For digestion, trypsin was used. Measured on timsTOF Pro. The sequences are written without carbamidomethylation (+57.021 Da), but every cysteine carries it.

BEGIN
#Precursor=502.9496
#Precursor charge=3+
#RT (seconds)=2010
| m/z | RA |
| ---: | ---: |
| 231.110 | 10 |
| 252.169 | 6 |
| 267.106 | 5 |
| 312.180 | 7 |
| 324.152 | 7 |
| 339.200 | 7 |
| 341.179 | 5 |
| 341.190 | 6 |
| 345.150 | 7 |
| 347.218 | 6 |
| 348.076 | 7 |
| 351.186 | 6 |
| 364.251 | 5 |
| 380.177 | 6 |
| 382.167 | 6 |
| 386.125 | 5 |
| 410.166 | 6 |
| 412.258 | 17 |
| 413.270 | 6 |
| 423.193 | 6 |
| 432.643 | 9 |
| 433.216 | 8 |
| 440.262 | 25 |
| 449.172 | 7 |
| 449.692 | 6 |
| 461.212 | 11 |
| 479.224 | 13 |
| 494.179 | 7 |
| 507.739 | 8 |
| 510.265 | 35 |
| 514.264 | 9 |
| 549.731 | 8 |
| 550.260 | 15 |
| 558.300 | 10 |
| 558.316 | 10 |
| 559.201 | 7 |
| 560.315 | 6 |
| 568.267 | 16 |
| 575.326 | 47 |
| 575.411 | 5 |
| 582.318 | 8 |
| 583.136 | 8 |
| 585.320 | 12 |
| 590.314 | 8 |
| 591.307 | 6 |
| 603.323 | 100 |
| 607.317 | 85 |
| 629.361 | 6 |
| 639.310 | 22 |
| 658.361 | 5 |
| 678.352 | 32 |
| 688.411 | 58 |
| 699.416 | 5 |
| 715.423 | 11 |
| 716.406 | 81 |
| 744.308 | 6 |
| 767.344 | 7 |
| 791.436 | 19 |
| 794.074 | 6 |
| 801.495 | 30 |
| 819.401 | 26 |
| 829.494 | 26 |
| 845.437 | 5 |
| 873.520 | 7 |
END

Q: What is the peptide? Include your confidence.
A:
1. RPSVYILAPPEHK - 99%

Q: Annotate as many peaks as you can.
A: int EH at 267.106 | int PPE at 324.152 | b3 at 341.190 | b4 at 440.262 | int PPEH at 461.212 | y4 at 510.265 | a5 at 575.326 | b5 at 603.323 | y5 at 607.317 | y6 at 678.352 | a6 at 688.411 | b6 at 716.406 | y7 at 791.436 | a7 at 801.495 | b7 at 829.494